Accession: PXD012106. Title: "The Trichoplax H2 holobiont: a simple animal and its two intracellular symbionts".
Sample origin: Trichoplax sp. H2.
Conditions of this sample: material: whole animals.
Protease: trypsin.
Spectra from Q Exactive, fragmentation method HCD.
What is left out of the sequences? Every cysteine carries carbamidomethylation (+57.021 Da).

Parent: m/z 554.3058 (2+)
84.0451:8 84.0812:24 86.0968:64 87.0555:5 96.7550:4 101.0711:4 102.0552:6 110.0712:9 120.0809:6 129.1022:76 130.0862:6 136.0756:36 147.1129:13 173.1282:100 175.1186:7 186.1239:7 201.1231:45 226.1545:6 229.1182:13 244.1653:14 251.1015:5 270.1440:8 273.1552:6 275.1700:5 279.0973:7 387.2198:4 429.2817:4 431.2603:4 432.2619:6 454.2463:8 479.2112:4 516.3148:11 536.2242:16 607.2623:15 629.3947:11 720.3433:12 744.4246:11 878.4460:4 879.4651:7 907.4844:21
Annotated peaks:
y(1) 147.1129
y(2) 244.1653
y(4) 429.2817
y(5) 516.3148
y(6) 629.3947
y(7) 744.4246
y(8) 907.4844
y(8)(2+) 454.2463
b(2) 201.1231
b(4) 479.2112
y(1)-H2O 129.1022
y(1)-NH3 130.0862
y(2)-H2O 226.1545
a(2) 173.1282
int. GK 186.1239
int. DL 229.1182
int. YD-CO 251.1015
int. SGK 273.1552
int. YD 279.0973
Imm-K-NH3 84.0812
Imm-L/I 86.0968
Imm-Y 136.0756
Top candidate: SIYDLSGKPK (high, 99%)
Modified residues: none
Elemental formula: C50H82N12O16
Mass error: -0.1 ppm
Intensity explained: 79%
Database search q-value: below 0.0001
From protein: U1 small nuclear ribonucleoprotein 70 kDa (TRIADDRAFT_51837, B3RL10)
Measured neutral mass: 1106.597 Da